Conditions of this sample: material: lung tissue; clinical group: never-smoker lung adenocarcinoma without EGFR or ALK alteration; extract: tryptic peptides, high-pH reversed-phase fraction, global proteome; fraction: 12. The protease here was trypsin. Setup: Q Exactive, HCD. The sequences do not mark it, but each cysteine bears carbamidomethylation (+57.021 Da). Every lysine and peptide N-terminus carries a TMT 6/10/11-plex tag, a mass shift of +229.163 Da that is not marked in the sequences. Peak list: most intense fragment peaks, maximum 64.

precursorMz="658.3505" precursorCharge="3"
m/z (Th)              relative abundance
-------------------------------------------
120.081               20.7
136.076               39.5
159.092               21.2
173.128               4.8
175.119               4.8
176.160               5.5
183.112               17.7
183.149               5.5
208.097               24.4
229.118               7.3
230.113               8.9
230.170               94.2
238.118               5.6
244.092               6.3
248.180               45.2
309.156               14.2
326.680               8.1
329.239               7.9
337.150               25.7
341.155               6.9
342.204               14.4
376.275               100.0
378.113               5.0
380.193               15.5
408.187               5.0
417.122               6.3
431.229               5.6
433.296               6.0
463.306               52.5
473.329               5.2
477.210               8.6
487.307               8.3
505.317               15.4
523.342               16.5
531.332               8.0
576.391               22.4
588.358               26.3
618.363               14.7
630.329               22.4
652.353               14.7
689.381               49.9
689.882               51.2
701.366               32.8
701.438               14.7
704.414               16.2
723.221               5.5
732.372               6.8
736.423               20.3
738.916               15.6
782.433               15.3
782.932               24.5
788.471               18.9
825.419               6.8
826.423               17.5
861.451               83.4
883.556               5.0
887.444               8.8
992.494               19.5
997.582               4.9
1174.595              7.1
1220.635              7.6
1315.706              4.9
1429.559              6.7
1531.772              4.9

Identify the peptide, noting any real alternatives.
VTTSQDM[+15.9949]LSIM[+15.9949]EK [confident]

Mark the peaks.
230.170 = intact tag, 326.680 = y3(2+), 329.239 = b1, 376.275 = y1, 487.307 = y2-H2O, 505.317 = y2, 531.332 = b3, 588.358 = y3-CH4SO, 618.363 = b4, 652.353 = y3, 701.438 = y4-CH4SO, 788.471 = y5-CH4SO, 861.451 = b6

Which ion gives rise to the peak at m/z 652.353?
That peak, m/z 652.353, is y3: the last 3 residues (MEK), charge 1+.